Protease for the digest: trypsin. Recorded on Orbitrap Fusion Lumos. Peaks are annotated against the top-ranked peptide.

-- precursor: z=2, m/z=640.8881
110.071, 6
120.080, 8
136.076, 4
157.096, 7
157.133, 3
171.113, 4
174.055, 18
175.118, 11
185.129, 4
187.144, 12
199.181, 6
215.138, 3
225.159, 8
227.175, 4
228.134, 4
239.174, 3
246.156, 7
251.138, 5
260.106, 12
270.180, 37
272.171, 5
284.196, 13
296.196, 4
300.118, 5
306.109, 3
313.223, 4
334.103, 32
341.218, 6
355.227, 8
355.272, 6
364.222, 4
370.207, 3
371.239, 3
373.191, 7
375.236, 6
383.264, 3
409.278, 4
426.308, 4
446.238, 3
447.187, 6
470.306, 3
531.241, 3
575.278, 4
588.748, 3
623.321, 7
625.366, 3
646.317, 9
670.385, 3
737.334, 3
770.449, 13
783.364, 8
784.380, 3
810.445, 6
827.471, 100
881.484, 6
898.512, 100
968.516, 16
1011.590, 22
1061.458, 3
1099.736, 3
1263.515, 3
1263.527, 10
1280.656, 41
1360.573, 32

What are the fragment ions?
y1 at 175.118, y3 at 375.236, y7 at 770.449, y8 at 827.471, y9 at 898.512, y10 at 1011.590, b2 at 157.096, b3 at 270.180, b4 at 383.264, y6-NH3 at 625.366, y8-NH3 at 810.445, y9-NH3 at 881.484, a4 at 355.272, internal LA-CO at 157.133, internal GL at 171.113, internal LA at 185.129, internal LL-CO at 199.181, internal LL at 227.175, internal GLL at 284.196, internal LAGQ at 370.207

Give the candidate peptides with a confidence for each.
VGLLAGQPAVTVR
Chance of being right: 0.99
Lower-ranked matches: n/a

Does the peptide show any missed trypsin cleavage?
The peptide contains none.

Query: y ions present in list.
y1, y3, y7, y8, y9 and y10.

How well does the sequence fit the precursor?
Taking 640.8879 as the calculated m/z, the error equals +0.3 ppm.